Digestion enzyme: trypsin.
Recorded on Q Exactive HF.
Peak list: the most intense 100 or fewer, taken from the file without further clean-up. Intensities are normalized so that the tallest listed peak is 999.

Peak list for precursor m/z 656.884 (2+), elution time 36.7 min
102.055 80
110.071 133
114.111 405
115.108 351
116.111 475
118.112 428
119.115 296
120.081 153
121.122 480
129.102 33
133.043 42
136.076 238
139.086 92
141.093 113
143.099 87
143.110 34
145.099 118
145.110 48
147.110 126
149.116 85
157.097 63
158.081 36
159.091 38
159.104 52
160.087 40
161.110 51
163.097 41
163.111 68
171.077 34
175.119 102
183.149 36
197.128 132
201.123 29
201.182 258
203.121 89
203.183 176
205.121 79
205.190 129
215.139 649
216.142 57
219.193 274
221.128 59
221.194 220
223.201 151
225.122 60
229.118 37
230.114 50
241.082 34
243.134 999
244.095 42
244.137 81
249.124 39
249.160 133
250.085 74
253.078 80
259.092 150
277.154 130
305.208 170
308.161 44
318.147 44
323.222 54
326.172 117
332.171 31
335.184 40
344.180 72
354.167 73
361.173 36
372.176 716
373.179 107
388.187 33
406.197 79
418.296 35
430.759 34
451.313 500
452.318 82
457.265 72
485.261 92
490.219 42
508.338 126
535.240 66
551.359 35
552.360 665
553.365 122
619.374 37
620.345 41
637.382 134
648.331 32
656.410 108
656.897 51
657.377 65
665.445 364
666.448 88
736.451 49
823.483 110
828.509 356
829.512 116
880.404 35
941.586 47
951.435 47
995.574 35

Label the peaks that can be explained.
102.06 is Imm-E; 114.11 is reporter; 115.11 is reporter; 116.11 is reporter; 118.11 is reporter; 119.12 is reporter; 121.12 is reporter; 136.08 is Imm-Y; 215.14 is a(2); 216.14 is a(2) M+1; 225.12 is b(2)-H2O; 241.08 is int. EE-H2O; 243.13 is b(2); 244.14 is b(2) M+1; 249.16 is int. IY-CO; 259.09 is int. EE; 277.15 is int. IY; 344.18 is a(3); 354.17 is b(3)-H2O; 372.18 is b(3); 373.18 is b(3) M+1; 388.19 is int. EIY-H2O; 406.20 is int. EIY; 451.31 is y(1); 452.32 is y(1) M+1; 457.27 is a(4); 485.26 is b(4); 535.24 is int. EEIY; 552.36 is y(2); 553.37 is y(2) M+1; 648.33 is b(5); 665.45 is y(3); 666.45 is y(3) M+1; 828.51 is y(4); 829.51 is y(4) M+1; 941.59 is y(5)

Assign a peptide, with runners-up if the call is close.
LEEIYITK[iTRAQ8plex] (confident, 99%)

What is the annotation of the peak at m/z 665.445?
m/z 665.445 is assigned as y(3), that is, the last 3 residues (ITK), charge 1+.

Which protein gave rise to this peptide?
beta-N-acetylhexosaminidase (C7M84_019218, A0A3R7LU22), residues 280 to 287.